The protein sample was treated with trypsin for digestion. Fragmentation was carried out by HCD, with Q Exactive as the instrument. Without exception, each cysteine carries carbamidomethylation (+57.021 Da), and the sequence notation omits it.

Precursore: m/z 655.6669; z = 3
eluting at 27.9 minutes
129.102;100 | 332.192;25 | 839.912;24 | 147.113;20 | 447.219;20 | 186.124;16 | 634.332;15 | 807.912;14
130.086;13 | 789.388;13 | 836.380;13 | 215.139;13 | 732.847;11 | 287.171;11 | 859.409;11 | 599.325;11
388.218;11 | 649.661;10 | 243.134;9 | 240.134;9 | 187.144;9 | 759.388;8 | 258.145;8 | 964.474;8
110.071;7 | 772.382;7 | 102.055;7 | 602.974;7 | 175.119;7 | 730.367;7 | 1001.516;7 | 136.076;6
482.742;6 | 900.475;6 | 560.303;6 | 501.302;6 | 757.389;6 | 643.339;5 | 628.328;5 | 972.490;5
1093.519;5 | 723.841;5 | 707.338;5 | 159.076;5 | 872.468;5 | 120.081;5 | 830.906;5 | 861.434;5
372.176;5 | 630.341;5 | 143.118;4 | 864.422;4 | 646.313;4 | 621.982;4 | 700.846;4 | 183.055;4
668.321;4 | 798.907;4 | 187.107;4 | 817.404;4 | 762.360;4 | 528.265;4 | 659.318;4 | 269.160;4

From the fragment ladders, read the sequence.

Precursor neutral mass is 1963.979 Da (m/z 655.6669, charge state 3+).

The y series goes from the C-terminus, and its starting value is water plus a proton (19.018):
y1 147.113: +128.095 = K
y3 332.192: +185.079 = a gap, perhaps A + N, or G + Q
y4 447.219: +115.027 = maybe D
y5 560.303: +113.084 = L/I
y6 707.338: +147.035 = M(+15.99)
y7 836.380: +129.042 = E
y8 964.474: +128.094 = K
y9 1093.519: +129.045 = E
Taking the last y ion from MH+ leaves 871.47 = an open gap

From a start of one proton (1.007), the b ions read from the N-terminal end:
b2 159.076: +158.069 = a gap, perhaps A + S, or G + T
b3 287.171: +128.095 = K
b4 388.218: +101.047 = T
b5 501.302: +113.084 = L/I
b6 630.341: +129.039 = E
b7 759.388: +129.047 = E
b8 872.468: +113.080 = L/I
b9 1001.516: +129.048 = E

Together the steps give [gap 158.069]KTLEELEKEM(ox)L[gap 115.027][gap 185.079]K, with each open stretch written as its mass. Read L as L or I.

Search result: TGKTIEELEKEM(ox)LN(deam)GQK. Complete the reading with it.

TG weighs 158.069, for the gap of 158.069.
N(deam) weighs 115.027, for the gap of 115.027.
GQ weighs 185.080, for the gap of 185.079.
Peptide mass: 1963.977 Da (calculated).

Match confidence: 0.99
Peak assignments:
147.11 y1
332.19 y3
447.22 y4
560.30 y5
707.34 y6
836.38 y7
964.47 y8
482.74 y8^2+
1093.52 y9
668.32 y11^2+
732.85 y12^2+
789.39 y13^2+
839.91 y14^2+
602.97 y15^3+
621.98 y16^3+
159.08 b2
287.17 b3
388.22 b4
501.30 b5
630.34 b6
759.39 b7
872.47 b8
1001.52 b9
817.40 b14^2+
129.10 y1-18
130.09 y1-17
258.15 y2-17
643.34 y6-64
772.38 y7-64
900.48 y8-64
659.32 y11-18^2+
700.85 y12-64^2+
723.84 y12-18^2+
757.39 y13-64^2+
807.91 y14-64^2+
830.91 y14-18^2+
269.16 b3-18
634.33 prec-64^3+
649.66 prec-18^3+
186.12 int GK
187.14 int TI-28
215.14 int TI
243.13 int IE
372.18 int IEE
102.06 imm. E